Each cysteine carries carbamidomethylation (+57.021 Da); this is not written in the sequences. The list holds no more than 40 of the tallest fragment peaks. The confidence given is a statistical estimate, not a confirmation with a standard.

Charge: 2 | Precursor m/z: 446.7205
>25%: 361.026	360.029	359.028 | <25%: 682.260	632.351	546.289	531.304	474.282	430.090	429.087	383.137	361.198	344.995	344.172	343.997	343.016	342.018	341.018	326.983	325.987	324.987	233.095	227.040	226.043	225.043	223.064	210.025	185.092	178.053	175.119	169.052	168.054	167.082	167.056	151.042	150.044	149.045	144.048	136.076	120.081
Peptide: EMTGIWR (prob. 0.90)
Mods: none
Theoretical neutral mass: 891.4273 Da
Precursor mass error: -0.9 ppm
Bond coverage: 5 of 6
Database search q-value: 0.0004
Stretches of unproven order: E1-M2
Peak identities: 175.119 -> y1, 361.198 -> y2, 474.282 -> y3, 531.304 -> y4, 632.351 -> y5, 344.172 -> y2-NH3, 233.095 -> a2

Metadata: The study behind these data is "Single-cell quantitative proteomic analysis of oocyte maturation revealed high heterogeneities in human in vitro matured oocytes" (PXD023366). The sample was sourced from Homo sapiens. Sample details: material: oocyte (single cell); time: germinal vesicle stage; treatment: none (immature). The proteins underwent trypsin digestion. The instrument in this experiment was Q Exactive HF; ions were fragmented by HCD.